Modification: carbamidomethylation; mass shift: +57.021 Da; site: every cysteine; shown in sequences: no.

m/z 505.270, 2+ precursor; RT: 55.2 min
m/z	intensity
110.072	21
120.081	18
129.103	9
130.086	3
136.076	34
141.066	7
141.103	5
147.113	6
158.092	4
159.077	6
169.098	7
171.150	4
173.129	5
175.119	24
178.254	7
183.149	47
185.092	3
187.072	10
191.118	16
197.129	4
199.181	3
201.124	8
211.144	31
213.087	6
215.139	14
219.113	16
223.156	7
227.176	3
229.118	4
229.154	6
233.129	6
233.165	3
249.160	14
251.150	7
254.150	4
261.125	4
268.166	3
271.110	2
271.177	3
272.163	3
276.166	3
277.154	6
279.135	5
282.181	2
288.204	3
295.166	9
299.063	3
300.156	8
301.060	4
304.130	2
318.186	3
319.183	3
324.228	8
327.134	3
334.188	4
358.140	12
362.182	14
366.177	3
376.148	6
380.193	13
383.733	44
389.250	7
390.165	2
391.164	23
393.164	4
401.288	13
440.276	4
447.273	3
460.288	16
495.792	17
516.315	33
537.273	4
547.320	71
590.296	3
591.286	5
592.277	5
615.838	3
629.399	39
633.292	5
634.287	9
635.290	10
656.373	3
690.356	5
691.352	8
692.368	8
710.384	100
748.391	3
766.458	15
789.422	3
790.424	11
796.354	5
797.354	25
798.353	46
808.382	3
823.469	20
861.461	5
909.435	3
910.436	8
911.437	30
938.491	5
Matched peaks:
  175.119 y1
  276.166 y2
  389.250 y3
  460.288 y4
  547.320 y5
  710.384 y6
  823.469 y7
  938.491 y8
  187.072 b2
  300.156 b3
  158.092 y1-NH3
  692.368 y6-H2O
  159.077 a2
  272.163 a3
  136.076 Y immonium
Peptide matches: {"ADIYSALTR": "99%"}
Modifications: none
Formula: C44H72N12O15
Matched intensity: 28%
Backbone bonds with an ion: 8 of 8
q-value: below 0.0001
Observed mass: 1008.525 Da
Residues the ladder does not order: none
Probably co-isolated: ELHIDILR, charge 2, m/z 504.80; its peaks: y2 288.204, b3 380.193, y3 401.288, y4 516.315, y5 629.399, y6 766.458

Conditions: Sample: Moorella thermoacetica ATCC 39073. The digesting enzyme was trypsin. The fragmentation method was HCD, and the measurements were made on Orbitrap Fusion Lumos.